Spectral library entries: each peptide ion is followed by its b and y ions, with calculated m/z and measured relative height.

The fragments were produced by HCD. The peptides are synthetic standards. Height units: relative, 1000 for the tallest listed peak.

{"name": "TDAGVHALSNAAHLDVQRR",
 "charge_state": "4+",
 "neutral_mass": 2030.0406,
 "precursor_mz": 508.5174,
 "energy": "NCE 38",
 "productMz": [852.421, 794.427, 725.897, 690.379, 673.374, 652.305, 644.005, 633.837, 605.663, 590.321, 581.984, 558.347, 533.299, 529.954, 497.781, 462.262, 459.279, 444.209, 393.733, 355.869, 345.140, 337.191, 332.190, 326.656, 308.510, 291.138, 279.677, 217.082, 175.119],
 "y": [15, 385, 1000, 680, 60, 13, 48, 447, 77, 98, 49, 250, 138, 403, 125, 240, 15, 12, 120, 11, 12, 91, 16, 9, 52, 62, 290, 344, 398],
 "label": ["b9", "y14^2", "y13^2", "y12^2", "y5", "b7", "y18^3", "y11^2", "y17^3", "y10^2", "y16^3", "y4", "y9^2", "y14^3", "y8^2", "y7^2", "y3", "b5", "y6^2", "y9^3", "b4", "y5^2", "y8^3", "b7^2", "y7^3", "b6^2", "y4^2", "b2", "y1"]}

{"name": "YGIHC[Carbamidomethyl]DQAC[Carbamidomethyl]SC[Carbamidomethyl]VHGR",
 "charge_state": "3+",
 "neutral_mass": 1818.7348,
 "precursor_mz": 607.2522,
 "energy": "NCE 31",
 "productMz": [1349.514, 1192.451, 1189.484, 1105.419, 946.398, 945.388, 875.361, 874.351, 828.843, 746.293, 743.790, 715.330, 675.261, 631.266, 628.298, 595.245, 553.213, 473.703, 473.198, 471.235, 468.268, 438.184, 437.679, 373.650, 369.199, 358.169, 314.653, 234.638, 232.140, 221.092, 185.103, 175.119],
 "y": [57, 44, 42, 35, 349, 372, 682, 284, 76, 217, 408, 1000, 219, 78, 527, 71, 132, 148, 159, 134, 464, 263, 164, 51, 774, 168, 93, 35, 476, 73, 166, 199],
 "label": ["y11", "b10", "y10", "b9", "y8", "b8", "y7", "b7", "y14^2", "b6", "y12^2", "y6", "y11^2", "b5", "y5", "y10^2", "b9^2", "y8^2", "b8^2", "b4", "y4", "y7^2", "b7^2", "b6^2", "y3", "y6^2", "y5^2", "y4^2", "y2", "b2", "y3^2", "y1"]}

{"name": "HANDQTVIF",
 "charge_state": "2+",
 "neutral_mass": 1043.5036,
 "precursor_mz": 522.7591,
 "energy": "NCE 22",
 "productMz": [879.432, 766.348, 667.279, 566.232, 440.220, 383.678, 334.143, 279.170, 166.086],
 "y": [300, 1000, 170, 33, 131, 302, 40, 397, 441],
 "label": ["b8", "b7", "b6", "b5", "b8^2", "b7^2", "b6^2", "y2", "y1"]}

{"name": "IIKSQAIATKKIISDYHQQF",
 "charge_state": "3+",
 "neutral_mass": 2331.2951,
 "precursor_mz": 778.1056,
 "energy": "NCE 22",
 "productMz": [1150.553, 1053.571, 1037.469, 1020.086, 989.523, 956.057, 946.007, 924.385, 881.978, 846.459, 805.996, 789.917, 748.482, 722.326, 704.966, 648.424, 639.828, 591.882, 422.203, 355.270, 294.145, 227.175, 166.086],
 "y": [175, 1000, 243, 497, 917, 324, 165, 233, 98, 138, 727, 111, 150, 442, 634, 556, 141, 391, 100, 100, 129, 169, 65],
 "label": ["y9", "y18^2", "y8", "b18^2", "y17^2", "b17^2", "y16^2", "y7", "y15^2", "y14^2", "b15^2", "y13^2", "b14^2", "y5", "b13^2", "b12^2", "y10^2", "b11^2", "y3", "b3", "y2", "b2", "y1"]}

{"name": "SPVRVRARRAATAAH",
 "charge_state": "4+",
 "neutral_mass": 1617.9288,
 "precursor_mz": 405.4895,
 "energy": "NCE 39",
 "productMz": [661.400, 610.876, 575.357, 539.330, 488.627, 478.955, 464.948, 461.788, 441.269, 440.262, 407.586, 399.199, 383.738, 360.228, 348.219, 298.151, 227.114, 185.092, 156.077],
 "y": [25, 34, 18, 16, 26, 20, 114, 18, 86, 44, 14, 10, 18, 19, 22, 20, 65, 28, 1000],
 "label": ["b12^2", "b11^2", "b10^2", "b5", "b14^3", "y13^3", "b13^3", "b8^2", "b12^3", "b4", "b11^3", "y4", "b7^2", "b9^3", "b6^2", "y3", "y2", "b2", "y1"]}

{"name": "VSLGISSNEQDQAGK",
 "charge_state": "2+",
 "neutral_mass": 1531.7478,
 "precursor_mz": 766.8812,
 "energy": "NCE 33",
 "productMz": [1233.571, 1176.549, 1063.465, 976.433, 889.401, 775.358, 646.315, 518.257, 403.230, 357.213, 275.171, 204.134, 187.108, 147.113],
 "y": [256, 95, 1000, 342, 178, 94, 127, 161, 177, 248, 255, 168, 292, 295],
 "label": ["y12", "y11", "y10", "y9", "y8", "y7", "y6", "y5", "y4", "b4", "y3", "y2", "b2", "y1"]}

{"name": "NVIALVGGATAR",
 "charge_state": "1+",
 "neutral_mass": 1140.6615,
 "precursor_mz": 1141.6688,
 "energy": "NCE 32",
 "productMz": [610.392, 511.324, 398.240, 327.203, 214.119, 175.119],
 "y": [277, 526, 1000, 440, 289, 501],
 "label": ["b6", "b5", "b4", "b3", "b2", "y1"]}

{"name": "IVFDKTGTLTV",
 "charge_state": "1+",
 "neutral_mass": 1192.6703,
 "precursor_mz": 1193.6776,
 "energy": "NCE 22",
 "productMz": [1076.599, 981.525, 975.551, 862.467, 834.457, 761.419, 719.430, 704.398, 603.350, 475.255],
 "y": [616, 123, 1000, 224, 97, 115, 172, 210, 170, 71],
 "label": ["b10", "y9", "b9", "b8", "y8", "b7", "y7", "b6", "b5", "b4"]}

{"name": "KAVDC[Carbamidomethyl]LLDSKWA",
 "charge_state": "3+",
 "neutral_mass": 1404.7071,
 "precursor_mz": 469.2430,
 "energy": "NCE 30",
 "productMz": [1002.492, 915.460, 832.456, 800.433, 719.372, 687.349, 658.837, 606.288, 574.265, 491.261, 414.235, 404.229, 360.190, 344.178, 303.648, 299.208, 287.636, 276.134, 200.139],
 "y": [9, 14, 6, 28, 260, 808, 9, 626, 1000, 258, 136, 110, 56, 23, 23, 76, 67, 134, 15],
 "label": ["b9", "b8", "y7", "b7", "y6", "b6", "b11^2", "y5", "b5", "y4", "b4", "y3", "y6^2", "b6^2", "y5^2", "b3", "b5^2", "y2", "b2"]}

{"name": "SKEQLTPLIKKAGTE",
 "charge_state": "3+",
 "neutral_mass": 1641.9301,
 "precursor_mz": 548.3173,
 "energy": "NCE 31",
 "productMz": [1170.709, 1057.625, 1010.588, 956.578, 897.504, 859.525, 784.420, 778.456, 748.446, 746.441, 714.409, 697.922, 687.367, 649.888, 633.893, 633.357, 586.320, 585.858, 529.316, 505.262, 478.792, 473.235, 449.256, 430.266, 392.714, 377.167, 373.724, 345.177, 344.187, 317.182, 293.663, 249.108, 216.134, 148.060],
 "y": [36, 63, 22, 451, 112, 65, 21, 14, 52, 294, 1000, 27, 188, 286, 9, 401, 124, 177, 239, 180, 751, 88, 24, 25, 120, 13, 114, 178, 137, 50, 13, 41, 556, 152],
 "label": ["y11", "y10", "b9", "y9", "b8", "y8", "b7", "y14^2", "b14^2", "y7", "y13^2", "b13^2", "b6", "y12^2", "b11^2", "y6", "b5", "y11^2", "y10^2", "y5", "y9^2", "b4", "b8^2", "y8^2", "b7^2", "y4", "y7^2", "b3", "b6^2", "y6^2", "b5^2", "y2", "b2", "y1"]}

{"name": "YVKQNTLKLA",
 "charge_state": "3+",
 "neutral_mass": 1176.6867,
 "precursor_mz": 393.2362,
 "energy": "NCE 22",
 "productMz": [787.467, 659.409, 633.336, 545.366, 544.827, 519.293, 507.819, 458.285, 444.318, 367.695, 331.234, 263.139, 203.139],
 "y": [51, 40, 29, 83, 89, 33, 726, 1000, 262, 54, 112, 174, 116],
 "label": ["y7", "y6", "b5", "y5", "b9^2", "b4", "y9^2", "y8^2", "y4", "b6^2", "y3", "b2", "y2"]}

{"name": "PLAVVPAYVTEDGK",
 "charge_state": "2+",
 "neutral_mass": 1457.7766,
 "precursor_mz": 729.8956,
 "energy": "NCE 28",
 "productMz": [1361.731, 1248.647, 1177.610, 1078.542, 979.473, 882.420, 811.383, 648.320, 549.251, 490.240, 480.318, 448.204, 381.250, 319.161, 282.181, 211.144, 204.134, 147.113],
 "y": [40, 219, 110, 260, 1000, 27, 45, 42, 72, 36, 296, 18, 624, 13, 467, 278, 40, 46],
 "label": ["y13", "y12", "y11", "y10", "y9", "y8", "y7", "y6", "y5", "y9^2", "b5", "y4", "b4", "y3", "b3", "b2", "y2", "y1"]}